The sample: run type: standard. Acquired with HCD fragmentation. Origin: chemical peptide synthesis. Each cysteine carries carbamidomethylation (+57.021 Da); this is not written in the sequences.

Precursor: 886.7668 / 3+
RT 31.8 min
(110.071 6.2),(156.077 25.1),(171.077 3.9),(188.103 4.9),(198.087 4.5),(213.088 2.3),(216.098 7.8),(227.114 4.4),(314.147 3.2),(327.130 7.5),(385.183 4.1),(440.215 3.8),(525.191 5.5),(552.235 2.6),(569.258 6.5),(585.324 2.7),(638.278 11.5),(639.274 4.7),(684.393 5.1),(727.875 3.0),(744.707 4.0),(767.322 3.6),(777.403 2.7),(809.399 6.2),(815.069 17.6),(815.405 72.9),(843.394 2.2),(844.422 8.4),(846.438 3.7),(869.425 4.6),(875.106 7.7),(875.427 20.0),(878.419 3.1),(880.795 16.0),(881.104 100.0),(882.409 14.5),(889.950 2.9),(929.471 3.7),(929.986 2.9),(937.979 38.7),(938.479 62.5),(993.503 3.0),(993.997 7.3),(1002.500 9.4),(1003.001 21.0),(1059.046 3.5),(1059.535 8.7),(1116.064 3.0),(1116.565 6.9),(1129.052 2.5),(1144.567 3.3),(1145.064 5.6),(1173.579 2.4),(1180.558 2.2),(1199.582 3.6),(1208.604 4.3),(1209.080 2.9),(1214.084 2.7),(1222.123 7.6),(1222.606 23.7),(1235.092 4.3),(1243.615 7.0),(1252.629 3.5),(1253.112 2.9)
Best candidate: QSPDNLEPSHVQASRLGSQLEASAH (0.99)
PTMs: none; Formula: C110H176N36O41; Error: -0.3 ppm; Matched intensity: 43%; Backbone bonds with an ion: 12 of 24; Measured neutral mass: 2657.279 Da; Stretches of unproven order: Q1-S2, P8-H10, Q12-E21
What each peak is:
(110.071 6.2) "imm. H",(156.077 25.1) "y1",(171.077 3.9) "unknown",(188.103 4.9) "a2",(198.087 4.5) "b2-H2O",(213.088 2.3) "internal PD",(216.098 7.8) "b2",(227.114 4.4) "y2",(314.147 3.2) "y3",(327.130 7.5) "internal PDN",(385.183 4.1) "y4",(440.215 3.8) "internal PDNL",(525.191 5.5) "b5-NH3",(552.235 2.6) "unknown",(569.258 6.5) "internal PDNLE",(585.324 2.7) "unknown",(638.278 11.5) "b6-NH3",(639.274 4.7) "unknown",(684.393 5.1) "unknown",(727.875 3.0) "y14++",(744.707 4.0) "unknown",(767.322 3.6) "b7-NH3",(777.403 2.7) "y15++",(809.399 6.2) "unknown",(815.069 17.6) "y23+++",(815.405 72.9) "unknown",(843.394 2.2) "unknown",(844.422 8.4) "unknown",(846.438 3.7) "unknown",(869.425 4.6) "unknown",(875.106 7.7) "unknown",(875.427 20.0) "unknown",(878.419 3.1) "unknown",(880.795 16.0) "unknown",(881.104 100.0) "unknown",(882.409 14.5) "unknown",(889.950 2.9) "unknown",(929.471 3.7) "y18-NH3++",(929.986 2.9) "unknown",(937.979 38.7) "y18++",(938.479 62.5) "y18++ isotope",(993.503 3.0) "y19-H2O++",(993.997 7.3) "unknown",(1002.500 9.4) "y19++",(1003.001 21.0) "y19++ isotope",(1059.046 3.5) "y20++",(1059.535 8.7) "unknown",(1116.064 3.0) "y21++",(1116.565 6.9) "y21++ isotope",(1129.052 2.5) "b21-NH3++",(1144.567 3.3) "unknown",(1145.064 5.6) "unknown",(1173.579 2.4) "y22++",(1180.558 2.2) "unknown",(1199.582 3.6) "unknown",(1208.604 4.3) "unknown",(1209.080 2.9) "unknown",(1214.084 2.7) "unknown",(1222.123 7.6) "unknown",(1222.606 23.7) "unknown",(1235.092 4.3) "unknown",(1243.615 7.0) "unknown",(1252.629 3.5) "unknown",(1253.112 2.9) "unknown"